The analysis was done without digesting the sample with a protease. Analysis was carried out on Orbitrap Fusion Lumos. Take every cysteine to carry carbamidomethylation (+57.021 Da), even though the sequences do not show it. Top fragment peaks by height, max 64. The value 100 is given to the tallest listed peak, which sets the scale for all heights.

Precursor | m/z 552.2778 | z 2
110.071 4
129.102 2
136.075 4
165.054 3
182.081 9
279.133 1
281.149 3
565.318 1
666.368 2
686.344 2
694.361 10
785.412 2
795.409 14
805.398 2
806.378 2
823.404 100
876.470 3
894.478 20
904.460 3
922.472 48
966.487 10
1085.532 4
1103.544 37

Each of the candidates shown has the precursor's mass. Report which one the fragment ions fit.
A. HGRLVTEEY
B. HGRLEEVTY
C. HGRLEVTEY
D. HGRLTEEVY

The peptide is HGRLTEEVY (D).

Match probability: 0.99
Matched peaks:
- H immonium, 110.07
- Y immonium, 136.08
- y1, 182.08
- y2, 281.15
- b5, 565.32
- a6, 666.37
- b6, 694.36
- a7, 795.41
- b7-H2O, 805.40
- b7-NH3, 806.38
- b7, 823.40
- a8, 894.48
- b8-H2O, 904.46
- b8, 922.47
- y8, 966.49
- prec, 1103.54